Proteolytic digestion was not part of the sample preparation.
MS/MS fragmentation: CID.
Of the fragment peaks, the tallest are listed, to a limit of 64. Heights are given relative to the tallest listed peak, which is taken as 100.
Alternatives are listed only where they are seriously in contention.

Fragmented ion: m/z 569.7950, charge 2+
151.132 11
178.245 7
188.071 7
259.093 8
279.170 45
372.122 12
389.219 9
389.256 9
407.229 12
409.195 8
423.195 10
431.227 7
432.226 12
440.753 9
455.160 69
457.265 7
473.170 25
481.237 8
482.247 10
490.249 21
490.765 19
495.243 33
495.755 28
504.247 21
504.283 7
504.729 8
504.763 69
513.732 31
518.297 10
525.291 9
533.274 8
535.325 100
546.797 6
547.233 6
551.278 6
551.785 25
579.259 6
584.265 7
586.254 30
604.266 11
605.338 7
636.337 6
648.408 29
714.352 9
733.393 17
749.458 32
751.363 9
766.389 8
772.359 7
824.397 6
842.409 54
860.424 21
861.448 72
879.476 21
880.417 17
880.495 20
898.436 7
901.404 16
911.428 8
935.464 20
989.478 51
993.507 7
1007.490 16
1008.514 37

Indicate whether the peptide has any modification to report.
No, none to report.

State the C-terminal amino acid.
Leucine or isoleucine (L/I).

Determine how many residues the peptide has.
Its length is 9 residues.

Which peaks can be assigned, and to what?
279.170: y2, 407.229: y3, 535.325: y4, 648.408: y5, 749.458: y6, 880.495: y7, 440.753: y7^2+, 259.093: b2, 604.266: b5, 860.424: b7, 1007.490: b8, 504.247: b8^2+, 389.219: y3-H2O, 518.297: y4-NH3, 372.122: b3-H2O, 473.170: b4-H2O, 586.254: b5-H2O, 714.352: b6-H2O, 842.409: b7-H2O, 989.478: b8-H2O, 495.243: b8-H2O^2+

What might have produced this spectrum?
EEMTLKQFL
Confidence: almost certain, 99%

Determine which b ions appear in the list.
b2, b5, b7 and b8.

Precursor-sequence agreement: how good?
The m/z should be 569.7943 in theory, so the error is +1.3 ppm.

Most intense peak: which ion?
The m/z 535.325 peak is y4, meaning the last 4 residues (KQFL), charge 1+.

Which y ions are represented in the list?
y2, y3, y4, y5, y6 and y7.